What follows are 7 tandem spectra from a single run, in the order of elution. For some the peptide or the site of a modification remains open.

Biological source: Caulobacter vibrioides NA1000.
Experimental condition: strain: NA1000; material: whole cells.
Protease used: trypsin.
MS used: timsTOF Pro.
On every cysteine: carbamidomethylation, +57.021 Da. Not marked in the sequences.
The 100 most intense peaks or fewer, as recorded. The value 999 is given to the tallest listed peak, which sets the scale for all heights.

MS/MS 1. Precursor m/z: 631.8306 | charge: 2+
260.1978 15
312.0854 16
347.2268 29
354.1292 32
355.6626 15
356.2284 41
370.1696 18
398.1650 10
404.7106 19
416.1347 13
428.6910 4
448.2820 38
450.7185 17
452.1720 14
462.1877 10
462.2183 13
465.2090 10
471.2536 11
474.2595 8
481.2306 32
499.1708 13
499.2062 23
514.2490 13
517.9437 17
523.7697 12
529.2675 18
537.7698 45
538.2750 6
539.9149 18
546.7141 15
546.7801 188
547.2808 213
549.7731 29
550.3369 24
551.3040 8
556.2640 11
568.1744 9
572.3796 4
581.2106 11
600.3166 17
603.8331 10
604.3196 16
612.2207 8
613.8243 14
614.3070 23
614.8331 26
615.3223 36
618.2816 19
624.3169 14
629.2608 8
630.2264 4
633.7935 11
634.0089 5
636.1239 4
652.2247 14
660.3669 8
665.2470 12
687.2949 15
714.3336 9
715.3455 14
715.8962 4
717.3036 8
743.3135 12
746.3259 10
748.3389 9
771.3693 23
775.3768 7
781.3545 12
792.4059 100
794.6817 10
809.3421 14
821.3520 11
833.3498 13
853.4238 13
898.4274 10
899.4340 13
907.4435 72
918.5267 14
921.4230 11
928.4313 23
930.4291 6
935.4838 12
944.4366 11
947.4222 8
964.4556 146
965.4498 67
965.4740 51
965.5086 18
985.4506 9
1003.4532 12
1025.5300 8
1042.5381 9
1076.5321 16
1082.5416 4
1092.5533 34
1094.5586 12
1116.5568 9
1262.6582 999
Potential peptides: {"GLKGDNETTSLK": "99%"}
Fragment annotation:
y_2 260.20
y_3 347.23
y_4 448.28
y_7 792.41
y_8 907.44
y_9 964.46
y_10 1092.55
y_10++ 546.78
b_4 356.23
b_5 471.25
b_7 714.33
b_10 1003.45
b_11 1116.56
y_6-H2O 660.37
y_7-NH3 775.38
y_9-NH3 947.42
y_10-H2O++ 537.77
b_9-H2O 898.43
b_10-H2O 985.45
b_11-H2O++ 549.77
precursor 1262.66
y_10-H2O++ 13C 538.28
y_10++ 13C 547.28

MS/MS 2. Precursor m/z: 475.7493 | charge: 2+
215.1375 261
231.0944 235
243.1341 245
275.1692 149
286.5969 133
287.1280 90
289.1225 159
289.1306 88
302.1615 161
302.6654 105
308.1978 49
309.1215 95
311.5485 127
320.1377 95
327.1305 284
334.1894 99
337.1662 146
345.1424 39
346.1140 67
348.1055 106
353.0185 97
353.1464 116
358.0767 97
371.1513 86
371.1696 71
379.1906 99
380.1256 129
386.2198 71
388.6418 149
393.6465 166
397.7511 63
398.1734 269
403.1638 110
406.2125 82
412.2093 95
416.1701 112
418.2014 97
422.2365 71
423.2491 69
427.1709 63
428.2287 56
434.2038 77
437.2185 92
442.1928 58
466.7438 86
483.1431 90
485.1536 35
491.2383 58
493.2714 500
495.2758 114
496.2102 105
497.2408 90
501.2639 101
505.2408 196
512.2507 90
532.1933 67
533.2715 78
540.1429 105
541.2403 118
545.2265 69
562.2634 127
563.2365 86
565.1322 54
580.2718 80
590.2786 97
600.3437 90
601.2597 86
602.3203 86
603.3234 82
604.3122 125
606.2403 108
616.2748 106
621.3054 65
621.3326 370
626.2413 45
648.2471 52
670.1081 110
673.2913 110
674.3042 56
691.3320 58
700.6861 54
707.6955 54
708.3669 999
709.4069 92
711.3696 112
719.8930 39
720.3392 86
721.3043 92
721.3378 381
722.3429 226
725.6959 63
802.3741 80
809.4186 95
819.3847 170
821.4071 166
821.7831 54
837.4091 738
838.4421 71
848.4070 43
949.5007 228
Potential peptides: {"IESQAFAGK": "99%"}
Fragment annotation:
y_3 275.17
y_4 422.24
y_5 493.27
y_6 621.33
y_7 708.37
y_8 837.41
b_2 243.13
y_6-NH3 604.31
y_7-NH3 691.33
y_8-H2O 819.38
a_2 215.14
precursor-H2O++ 466.74
int(SQAF) 434.20

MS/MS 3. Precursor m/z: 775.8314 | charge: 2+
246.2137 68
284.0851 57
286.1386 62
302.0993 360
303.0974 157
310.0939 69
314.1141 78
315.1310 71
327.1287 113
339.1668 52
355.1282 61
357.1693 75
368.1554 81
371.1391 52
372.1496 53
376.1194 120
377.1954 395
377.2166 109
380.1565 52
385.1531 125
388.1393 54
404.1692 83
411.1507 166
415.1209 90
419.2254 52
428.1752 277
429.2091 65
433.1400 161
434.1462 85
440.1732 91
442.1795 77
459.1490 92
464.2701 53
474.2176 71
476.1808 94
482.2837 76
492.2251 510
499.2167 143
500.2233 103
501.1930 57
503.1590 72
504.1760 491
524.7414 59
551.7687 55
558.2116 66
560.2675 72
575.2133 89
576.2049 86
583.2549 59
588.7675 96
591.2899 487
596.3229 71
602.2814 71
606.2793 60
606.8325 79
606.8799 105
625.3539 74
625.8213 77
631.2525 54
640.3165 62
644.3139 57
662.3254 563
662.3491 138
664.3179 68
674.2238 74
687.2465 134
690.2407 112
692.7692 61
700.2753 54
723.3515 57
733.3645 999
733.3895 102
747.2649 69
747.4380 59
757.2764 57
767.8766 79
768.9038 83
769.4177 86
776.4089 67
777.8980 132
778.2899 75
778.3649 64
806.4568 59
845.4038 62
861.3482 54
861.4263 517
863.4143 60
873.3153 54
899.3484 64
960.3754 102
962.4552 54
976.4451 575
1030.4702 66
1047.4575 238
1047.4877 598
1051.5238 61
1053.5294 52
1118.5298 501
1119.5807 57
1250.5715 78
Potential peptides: {"GDEMAADQAAVDAMR": "99%"}
Fragment annotation:
y_3 377.20
y_4 492.23
y_5 591.29
y_6 662.33
y_7 733.36
y_8 861.43
y_9 976.45
y_10 1047.49
y_11 1118.53
b_3 302.10
b_4 433.14
b_5 504.18
b_6 575.21
b_7 690.24
b_10 960.38
y_4-H2O 474.22
y_6-H2O 644.31
y_10-NH3 1030.47
b_3-H2O 284.09
b_4-H2O 415.12
a_5 476.18
int(AVD) 286.14
int(ADQ) 315.13
int(DEM) 376.12
b_4 13C 434.15

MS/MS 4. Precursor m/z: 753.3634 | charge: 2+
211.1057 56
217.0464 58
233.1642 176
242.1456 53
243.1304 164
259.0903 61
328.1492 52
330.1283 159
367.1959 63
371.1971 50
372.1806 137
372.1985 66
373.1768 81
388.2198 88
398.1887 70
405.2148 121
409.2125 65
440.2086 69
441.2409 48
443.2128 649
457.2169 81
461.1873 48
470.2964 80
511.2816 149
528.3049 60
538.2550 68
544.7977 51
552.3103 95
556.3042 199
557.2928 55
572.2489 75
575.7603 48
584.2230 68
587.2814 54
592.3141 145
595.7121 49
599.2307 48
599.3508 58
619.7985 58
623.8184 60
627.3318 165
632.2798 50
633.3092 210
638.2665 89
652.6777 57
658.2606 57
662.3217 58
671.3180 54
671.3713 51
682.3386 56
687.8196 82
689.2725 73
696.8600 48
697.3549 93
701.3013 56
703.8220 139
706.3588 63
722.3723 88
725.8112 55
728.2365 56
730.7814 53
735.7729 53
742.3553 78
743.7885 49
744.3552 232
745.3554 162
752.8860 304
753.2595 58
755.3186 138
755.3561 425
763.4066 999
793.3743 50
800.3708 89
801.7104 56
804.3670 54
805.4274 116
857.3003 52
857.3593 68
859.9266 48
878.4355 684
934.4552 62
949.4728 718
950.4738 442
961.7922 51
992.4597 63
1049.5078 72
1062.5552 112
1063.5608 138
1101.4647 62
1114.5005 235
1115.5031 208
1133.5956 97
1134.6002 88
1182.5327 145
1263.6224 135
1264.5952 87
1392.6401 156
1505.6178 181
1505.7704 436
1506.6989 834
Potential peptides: {"IEVDDEVNGFVNR": "90%"}
Fragment annotation:
y_5 592.31
y_6 706.36
y_7 805.43
y_8 934.46
y_9 1049.51
y_12 1392.64
b_2 243.13
b_5 572.25
b_6 701.30
b_7 800.37
y_3-NH3 371.20
y_12-H2O++ 687.82
b_10-NH3 1101.46
precursor-H2O++ 744.36
Likely interfering peptide: LEEALADPNLYTR/2 at m/z 752.89, with b_4 443.21, y_4 552.31, b_6 627.33, b_7 742.36, y_6 763.41, y_7 878.44, y_8 949.47, y_9 1062.56, y_10 1133.60

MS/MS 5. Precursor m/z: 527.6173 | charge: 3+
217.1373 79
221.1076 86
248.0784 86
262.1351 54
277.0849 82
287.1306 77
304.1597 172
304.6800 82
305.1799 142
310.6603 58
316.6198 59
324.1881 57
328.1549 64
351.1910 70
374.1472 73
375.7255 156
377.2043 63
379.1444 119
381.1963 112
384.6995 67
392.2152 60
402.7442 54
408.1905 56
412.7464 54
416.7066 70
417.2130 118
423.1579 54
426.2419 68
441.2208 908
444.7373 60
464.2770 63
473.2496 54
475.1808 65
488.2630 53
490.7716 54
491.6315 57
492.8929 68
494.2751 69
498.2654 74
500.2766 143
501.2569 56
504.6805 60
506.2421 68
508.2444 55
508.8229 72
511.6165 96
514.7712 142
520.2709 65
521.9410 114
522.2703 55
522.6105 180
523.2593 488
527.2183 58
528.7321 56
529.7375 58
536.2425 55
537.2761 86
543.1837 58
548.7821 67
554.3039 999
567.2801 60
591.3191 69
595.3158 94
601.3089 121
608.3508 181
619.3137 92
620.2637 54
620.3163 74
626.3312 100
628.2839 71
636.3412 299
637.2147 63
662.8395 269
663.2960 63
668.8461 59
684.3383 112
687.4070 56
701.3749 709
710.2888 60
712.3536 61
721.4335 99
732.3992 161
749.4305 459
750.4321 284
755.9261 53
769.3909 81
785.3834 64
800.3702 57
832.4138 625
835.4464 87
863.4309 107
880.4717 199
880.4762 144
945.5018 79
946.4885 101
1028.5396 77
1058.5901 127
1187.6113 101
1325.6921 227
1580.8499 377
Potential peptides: {"KQHELLMFIHER": "99%"}
Fragment annotation:
y_2 304.16
y_3 441.22
y_4 554.30
y_5 701.37
y_5++ 351.19
y_6 832.41
y_6++ 416.71
y_7 945.50
y_7++ 473.25
y_8 1058.59
y_9 1187.61
y_10++ 662.84
b_4 523.26
b_4++ 262.14
b_5 636.34
b_6 749.43
b_7 880.47
y_2-NH3 287.13
y_4-NH3 537.28
y_5-NH3 684.34
y_6-NH3++ 408.19
b_4-NH3 506.24
b_5-NH3 619.31
b_6-NH3 732.40
b_7-NH3 863.43
a_5 608.35
a_6 721.43
precursor-NH3+++ 521.94
precursor-NH3+++ 13C 522.27
b_5-NH3 13C 620.32
b_6 13C 750.43

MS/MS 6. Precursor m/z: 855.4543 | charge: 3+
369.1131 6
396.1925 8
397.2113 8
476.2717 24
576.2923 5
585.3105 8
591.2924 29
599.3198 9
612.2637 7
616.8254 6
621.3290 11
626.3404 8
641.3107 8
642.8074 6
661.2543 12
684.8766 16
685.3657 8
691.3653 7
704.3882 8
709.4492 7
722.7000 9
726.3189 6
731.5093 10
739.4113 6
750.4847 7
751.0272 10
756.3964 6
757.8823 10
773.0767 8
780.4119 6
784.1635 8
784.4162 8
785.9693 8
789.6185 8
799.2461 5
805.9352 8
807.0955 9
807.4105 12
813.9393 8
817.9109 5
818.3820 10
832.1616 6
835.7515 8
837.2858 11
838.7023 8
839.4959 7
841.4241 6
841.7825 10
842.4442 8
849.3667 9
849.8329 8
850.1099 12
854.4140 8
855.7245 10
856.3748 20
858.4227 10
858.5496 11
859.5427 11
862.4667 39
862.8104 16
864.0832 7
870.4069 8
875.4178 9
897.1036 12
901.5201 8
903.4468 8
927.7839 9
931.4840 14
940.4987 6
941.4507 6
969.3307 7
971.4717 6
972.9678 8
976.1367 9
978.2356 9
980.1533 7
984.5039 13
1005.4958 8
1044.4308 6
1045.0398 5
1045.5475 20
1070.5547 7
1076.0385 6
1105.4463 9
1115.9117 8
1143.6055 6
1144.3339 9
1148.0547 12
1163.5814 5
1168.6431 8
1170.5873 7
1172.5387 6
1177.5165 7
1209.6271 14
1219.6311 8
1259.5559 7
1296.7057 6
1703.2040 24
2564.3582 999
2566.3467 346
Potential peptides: {"LILDRLDDDKAQDIVHIDLTDK": "60%"}
Fragment annotation:
y_4 476.27
y_5 591.29
y_6 704.39
y_8 940.50
y_10 1168.64
y_14++ 805.94
b_7 839.50
b_10++ 599.32
b_13++ 756.40
b_15++ 862.47
b_18++ 1045.04
b_21++ 1209.63
y_10-NH3++ 576.29
y_13-H2O++ 739.41
b_11-NH3++ 626.34
b_20-NH3++ 1143.61
precursor 2564.36

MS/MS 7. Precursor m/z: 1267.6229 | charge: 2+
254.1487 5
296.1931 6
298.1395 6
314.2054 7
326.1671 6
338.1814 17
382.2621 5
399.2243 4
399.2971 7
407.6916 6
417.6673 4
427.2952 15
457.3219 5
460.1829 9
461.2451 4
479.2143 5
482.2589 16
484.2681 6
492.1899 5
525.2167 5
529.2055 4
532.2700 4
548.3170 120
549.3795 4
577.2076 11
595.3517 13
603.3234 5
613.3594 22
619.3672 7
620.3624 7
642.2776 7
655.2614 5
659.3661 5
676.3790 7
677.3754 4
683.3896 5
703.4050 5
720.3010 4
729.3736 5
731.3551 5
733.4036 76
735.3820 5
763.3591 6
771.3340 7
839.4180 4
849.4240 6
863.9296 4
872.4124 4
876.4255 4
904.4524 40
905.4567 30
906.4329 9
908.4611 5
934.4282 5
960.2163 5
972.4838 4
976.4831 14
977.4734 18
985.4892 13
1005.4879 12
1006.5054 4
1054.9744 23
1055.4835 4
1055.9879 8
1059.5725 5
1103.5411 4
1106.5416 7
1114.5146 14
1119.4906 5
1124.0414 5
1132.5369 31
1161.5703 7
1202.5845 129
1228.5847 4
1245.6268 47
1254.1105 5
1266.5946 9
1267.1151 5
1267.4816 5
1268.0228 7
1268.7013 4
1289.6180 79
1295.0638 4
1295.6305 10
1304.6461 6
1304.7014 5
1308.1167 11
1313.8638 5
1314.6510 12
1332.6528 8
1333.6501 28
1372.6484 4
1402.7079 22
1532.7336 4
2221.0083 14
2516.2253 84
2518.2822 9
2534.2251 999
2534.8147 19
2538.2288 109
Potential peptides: {"ITVLGECMVELSPEAGDGGAPLYR": "90%"}
Fragment annotation:
y_2 338.18
y_4 548.32
y_5 619.37
y_6 676.38
y_7 733.40
y_10 976.48
y_12 1202.58
y_13 1289.62
y_14 1402.71
y_21 2221.01
b_3 314.21
b_4 427.30
b_6 613.36
b_10 1132.54
b_11 1245.63
b_12 1332.65
y_6-NH3 659.37
y_17-H2O++ 872.41
b_3-H2O 296.19
b_6-H2O 595.35
b_9-H2O 985.49
b_10-H2O 1114.51
b_12-H2O 1314.65
a_4 399.30
precursor 2534.23
int(PEA) 298.14
int(VLGE) 399.22